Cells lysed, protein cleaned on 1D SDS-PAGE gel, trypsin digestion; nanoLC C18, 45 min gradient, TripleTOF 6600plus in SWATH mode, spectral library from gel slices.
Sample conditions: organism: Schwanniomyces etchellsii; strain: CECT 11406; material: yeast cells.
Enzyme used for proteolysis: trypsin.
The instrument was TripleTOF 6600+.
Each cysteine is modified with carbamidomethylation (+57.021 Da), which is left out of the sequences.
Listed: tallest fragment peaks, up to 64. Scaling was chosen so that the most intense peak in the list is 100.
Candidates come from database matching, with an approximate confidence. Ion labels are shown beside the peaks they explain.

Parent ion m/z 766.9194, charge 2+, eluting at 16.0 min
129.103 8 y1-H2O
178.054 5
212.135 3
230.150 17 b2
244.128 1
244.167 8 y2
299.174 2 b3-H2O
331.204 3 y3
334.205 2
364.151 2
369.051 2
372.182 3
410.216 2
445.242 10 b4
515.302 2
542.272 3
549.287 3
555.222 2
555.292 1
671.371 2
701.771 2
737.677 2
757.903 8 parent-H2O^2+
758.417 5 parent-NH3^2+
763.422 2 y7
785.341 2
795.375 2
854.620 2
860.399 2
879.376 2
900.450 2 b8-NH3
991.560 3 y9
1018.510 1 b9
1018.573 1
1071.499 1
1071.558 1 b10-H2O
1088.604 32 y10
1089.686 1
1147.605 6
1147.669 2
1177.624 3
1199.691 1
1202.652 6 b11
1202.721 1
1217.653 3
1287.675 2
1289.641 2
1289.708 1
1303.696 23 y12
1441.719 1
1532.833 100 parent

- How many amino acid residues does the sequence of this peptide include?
  Residue count: 14.

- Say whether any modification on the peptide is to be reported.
  The answer is no.

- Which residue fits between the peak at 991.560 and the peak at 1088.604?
  A gap of 97.044 fits proline (P), residue mass 97.053.

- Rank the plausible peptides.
  TKSQPEVFTAISPK - 99%

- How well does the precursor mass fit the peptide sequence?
  From the calculated m/z, 766.9196, an error of -0.2 ppm follows.

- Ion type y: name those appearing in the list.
  y2, y3, y7, y9, y10 and y12.

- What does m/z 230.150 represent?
  The peak at m/z 230.150 is assigned to b2, which represents the first 2 residues (TK), charge 1+.